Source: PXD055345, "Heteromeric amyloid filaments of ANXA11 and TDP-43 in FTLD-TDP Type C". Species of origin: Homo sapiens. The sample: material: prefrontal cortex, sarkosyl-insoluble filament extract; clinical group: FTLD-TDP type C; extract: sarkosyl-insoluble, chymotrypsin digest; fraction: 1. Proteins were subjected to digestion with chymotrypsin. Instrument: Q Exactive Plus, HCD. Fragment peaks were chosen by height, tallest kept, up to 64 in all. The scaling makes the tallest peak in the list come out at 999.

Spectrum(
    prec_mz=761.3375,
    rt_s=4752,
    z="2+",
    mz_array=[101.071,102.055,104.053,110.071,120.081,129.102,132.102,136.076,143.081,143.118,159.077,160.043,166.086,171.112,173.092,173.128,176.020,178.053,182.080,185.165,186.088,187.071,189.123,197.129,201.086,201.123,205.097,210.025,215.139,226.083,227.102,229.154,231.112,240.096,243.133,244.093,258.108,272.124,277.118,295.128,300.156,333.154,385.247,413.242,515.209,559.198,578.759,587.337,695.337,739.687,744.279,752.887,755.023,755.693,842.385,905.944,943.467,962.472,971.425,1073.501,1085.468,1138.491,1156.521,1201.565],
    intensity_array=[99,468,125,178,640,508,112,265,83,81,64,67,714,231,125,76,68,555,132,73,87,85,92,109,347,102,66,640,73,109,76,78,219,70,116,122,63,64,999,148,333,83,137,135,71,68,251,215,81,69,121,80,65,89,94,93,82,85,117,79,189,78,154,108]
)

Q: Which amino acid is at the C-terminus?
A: F (phenylalanine).

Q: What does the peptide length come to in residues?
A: Residues: 15.

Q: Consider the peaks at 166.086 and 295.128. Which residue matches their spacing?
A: The interval measures 129.042 and matches glutamate (E), residue mass 129.043.

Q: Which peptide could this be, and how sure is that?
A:
1) IGEIGGN[+0.9840]AEENAAEF: probable

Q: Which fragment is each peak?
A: imm(E) 102.055; imm(F) 120.081; a2 143.118; y1 166.086; b2 171.112; internal-GN[+0.9840]A 244.093; internal-AAE 272.124; y2-H2O 277.118; y2 295.128; b3 300.156; a4 385.247; b4 413.242; b8-H2O 695.337; b9 842.385; b10 971.425; b11 1085.468; b12-H2O 1138.491; b12 1156.521

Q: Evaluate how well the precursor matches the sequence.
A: Since the calculated m/z is 761.3388, the error works out to -1.7 ppm.

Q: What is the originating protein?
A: Succinate--CoA ligase [ADP/GDP-forming] subunit alpha, mitochondrial (SUCLG1, P53597), residues 255 to 269.

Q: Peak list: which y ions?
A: y1 and y2.

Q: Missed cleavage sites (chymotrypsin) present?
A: Zero missed sites.